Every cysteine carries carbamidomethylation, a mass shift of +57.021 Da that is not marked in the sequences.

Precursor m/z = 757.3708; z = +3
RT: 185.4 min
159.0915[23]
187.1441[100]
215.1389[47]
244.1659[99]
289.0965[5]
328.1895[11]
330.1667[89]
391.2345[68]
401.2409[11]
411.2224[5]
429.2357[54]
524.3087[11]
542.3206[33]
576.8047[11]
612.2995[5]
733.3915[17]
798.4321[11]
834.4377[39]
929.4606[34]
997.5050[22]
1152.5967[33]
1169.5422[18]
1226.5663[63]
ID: TLDVILTCQGGDYTNEVFPK, 99%
Modified residues: only the fixed ones; Chemical formula: C100H156N24O34S; Precursor error: -1.4 ppm; Share of listed intensity explained: 86%; Cleavages seen: 11 of 19; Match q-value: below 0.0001; Protein's organism: Pseudomonas putida
Fragment annotation:
- y2, 244.17
- y3, 391.23
- y6, 733.39
- y7, 834.44
- y8, 997.51
- y10, 1169.54
- y11, 1226.57
- b2, 215.14
- b3, 330.17
- b4, 429.24
- b5, 542.32
- b4-H2O, 411.22
- b5-H2O, 524.31
- a2, 187.14
- a4, 401.24
- internal-CQ, 289.10
- internal-LDV, 328.19

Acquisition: This one is from Pseudomonas putida KT2440. The digest was prepared with trypsin. Source instrument: LTQ Orbitrap XL.